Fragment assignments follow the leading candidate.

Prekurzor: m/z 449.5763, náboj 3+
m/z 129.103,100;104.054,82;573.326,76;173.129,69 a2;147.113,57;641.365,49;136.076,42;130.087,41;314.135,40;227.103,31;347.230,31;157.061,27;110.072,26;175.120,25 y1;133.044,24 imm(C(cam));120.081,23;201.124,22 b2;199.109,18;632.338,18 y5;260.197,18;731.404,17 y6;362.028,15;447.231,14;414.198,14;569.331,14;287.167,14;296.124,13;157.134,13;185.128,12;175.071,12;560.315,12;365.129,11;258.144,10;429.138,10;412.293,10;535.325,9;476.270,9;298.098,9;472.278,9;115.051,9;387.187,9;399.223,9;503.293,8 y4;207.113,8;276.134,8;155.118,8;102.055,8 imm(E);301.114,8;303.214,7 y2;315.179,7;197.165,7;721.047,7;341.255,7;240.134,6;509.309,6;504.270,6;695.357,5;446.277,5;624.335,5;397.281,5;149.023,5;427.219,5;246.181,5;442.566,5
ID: SLLAAC[Carbamidomethyl]VEAEKR
Conf.: probable
PTMs: carbamidomethylation on C6 | Elemental formula: C56H99N17O19S | Calculated mass: 1345.7024 Da | Error: +3.5 ppm | Intensity explained: 16% | Order not fixed by the main ion series: S1-L2, L3-C6, A9-E10
Likely co-fragmented peptide: KVLANDMPESLK/3 at m/z 448.91, with 147.113: y1; 260.197: y2; 341.255: b3; 347.230: y3; 412.293: b4; 476.270: y4; 573.326: y5; 641.365: b6

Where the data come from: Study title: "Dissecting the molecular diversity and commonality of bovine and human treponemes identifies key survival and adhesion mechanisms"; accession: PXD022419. Sample details: material: cell pellet. The peptides come from proteins digested with trypsin. The spectra were recorded on Q Exactive.